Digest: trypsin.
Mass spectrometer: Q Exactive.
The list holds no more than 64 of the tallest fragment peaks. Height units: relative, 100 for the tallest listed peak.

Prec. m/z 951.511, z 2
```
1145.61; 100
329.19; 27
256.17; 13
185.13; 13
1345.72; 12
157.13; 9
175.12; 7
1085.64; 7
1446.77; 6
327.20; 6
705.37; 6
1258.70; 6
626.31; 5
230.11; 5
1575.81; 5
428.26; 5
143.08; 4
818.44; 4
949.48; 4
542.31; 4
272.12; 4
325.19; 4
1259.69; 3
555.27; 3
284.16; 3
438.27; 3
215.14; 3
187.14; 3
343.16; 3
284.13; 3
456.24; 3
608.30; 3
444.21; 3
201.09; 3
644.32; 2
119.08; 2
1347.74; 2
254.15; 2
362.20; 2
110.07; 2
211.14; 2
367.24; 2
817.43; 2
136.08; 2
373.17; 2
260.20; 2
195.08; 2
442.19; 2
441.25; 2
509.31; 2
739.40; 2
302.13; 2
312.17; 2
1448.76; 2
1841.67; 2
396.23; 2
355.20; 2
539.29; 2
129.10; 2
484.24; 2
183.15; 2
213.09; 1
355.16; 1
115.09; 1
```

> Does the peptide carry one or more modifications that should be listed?
No modifications to list.

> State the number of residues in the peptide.
18 residues long.

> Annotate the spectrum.
y1 at 175.12, y3 at 329.19, y4 at 428.26, y5 at 542.31, y6 at 705.37, y7 at 818.44, y8 at 949.48, y10 at 1145.61, y11 at 1258.70, y12 at 1345.72, y13 at 1446.77, y14 at 1575.81, b2 at 185.13, b3 at 256.17, b4 at 327.20, b5 at 456.24, b7 at 644.32, y3-NH3 at 312.17, b6-H2O at 539.29, b7-H2O at 626.31, b8-H2O at 739.40, a2 at 157.13, int(AA-CO) at 115.09, int(AA) at 143.08, int(LP-CO) at 183.15, int(AE) at 201.09, int(LP) at 211.14, int(VPG) at 254.15, int(AAE) at 272.12, int(AET-H2O) at 284.13, int(AET) at 302.13, int(AAET) at 373.17, int(LPVM) at 441.25, imm(Y) at 136.08

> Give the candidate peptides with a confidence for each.
AIAAETSLPVMLYNVPGR, 99%